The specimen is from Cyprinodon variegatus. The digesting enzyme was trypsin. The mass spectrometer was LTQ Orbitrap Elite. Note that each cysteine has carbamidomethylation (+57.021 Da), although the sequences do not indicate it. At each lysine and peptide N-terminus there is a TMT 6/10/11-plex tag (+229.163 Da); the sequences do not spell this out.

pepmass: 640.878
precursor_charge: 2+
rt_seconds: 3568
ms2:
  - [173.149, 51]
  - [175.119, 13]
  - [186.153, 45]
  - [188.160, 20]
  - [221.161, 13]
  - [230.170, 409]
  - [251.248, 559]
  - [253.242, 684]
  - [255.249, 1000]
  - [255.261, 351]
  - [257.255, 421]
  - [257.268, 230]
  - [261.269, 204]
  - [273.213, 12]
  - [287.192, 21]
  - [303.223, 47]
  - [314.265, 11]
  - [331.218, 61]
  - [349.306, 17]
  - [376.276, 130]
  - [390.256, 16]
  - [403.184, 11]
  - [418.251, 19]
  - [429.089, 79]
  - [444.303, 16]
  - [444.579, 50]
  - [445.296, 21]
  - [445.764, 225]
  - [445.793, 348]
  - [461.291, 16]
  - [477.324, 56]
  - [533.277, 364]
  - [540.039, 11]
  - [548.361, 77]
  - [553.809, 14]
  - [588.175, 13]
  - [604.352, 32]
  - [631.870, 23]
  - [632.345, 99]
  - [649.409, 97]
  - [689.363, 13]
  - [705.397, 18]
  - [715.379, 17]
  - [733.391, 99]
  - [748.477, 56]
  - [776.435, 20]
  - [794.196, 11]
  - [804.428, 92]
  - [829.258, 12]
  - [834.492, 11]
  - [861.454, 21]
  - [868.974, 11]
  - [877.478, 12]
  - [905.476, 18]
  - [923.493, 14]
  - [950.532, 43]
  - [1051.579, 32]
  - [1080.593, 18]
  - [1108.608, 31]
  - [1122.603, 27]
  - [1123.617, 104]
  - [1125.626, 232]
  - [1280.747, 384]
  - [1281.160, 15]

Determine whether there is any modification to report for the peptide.
Nope.

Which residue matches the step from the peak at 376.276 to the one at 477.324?
Peak-to-peak difference 101.048; matches threonine (T), residue mass 101.048.

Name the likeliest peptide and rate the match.
- TSDVTATK | 99%

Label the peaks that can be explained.
tag ion at 230.170; prec+ at 1280.747; b3+ at 533.277; y1+ at 376.276; b5+ at 733.391; b4+ at 632.345; y4+ at 649.409; b6+ at 804.428; y3+ at 548.361; b1+ at 331.218; y2+ at 477.324; y5+ at 748.477; a1+ at 303.223; y7+ at 950.532; a4+ at 604.352; prec-H2O++ at 631.870; a6+ at 776.435; b2+ at 418.251; a5+ at 705.397; b7+ at 905.476; b5-H2O+ at 715.379; a2+ at 390.256; a7+ at 877.478